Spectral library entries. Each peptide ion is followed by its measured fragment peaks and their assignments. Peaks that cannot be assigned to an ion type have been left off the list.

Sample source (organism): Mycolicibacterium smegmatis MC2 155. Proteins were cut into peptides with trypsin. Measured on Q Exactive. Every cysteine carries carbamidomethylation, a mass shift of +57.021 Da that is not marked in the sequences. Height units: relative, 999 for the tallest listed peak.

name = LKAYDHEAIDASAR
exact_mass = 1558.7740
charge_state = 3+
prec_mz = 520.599
#Product m/z	rel_int	assignment
110.071	822	imm(H)
136.076	725	imm(Y)
158.092	270	y1-NH3
175.119	782	y1
404.224	999	y4
485.236	220	y9²⁺
632.331	467	y6
659.803	371	y12²⁺
703.372	889	y7
723.854	183	y13²⁺
832.414	738	y8
969.475	183	y9
Est. probability: 99%

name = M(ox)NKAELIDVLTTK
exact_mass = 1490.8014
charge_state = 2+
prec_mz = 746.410
#Product m/z	rel_int	assignment
129.102	999	y1-H2O
130.086	284	y1-NH3
147.112	426	y1
248.160	301	y2
262.086	170	b2
314.169	119	internal AEL
349.208	323	y3
461.215	126	b4
462.292	178	y4
561.363	161	y5
676.384	143	y6
789.466	114	y7
931.456	170	b8
1031.599	155	y9
1102.635	279	y10
Est. probability: 99%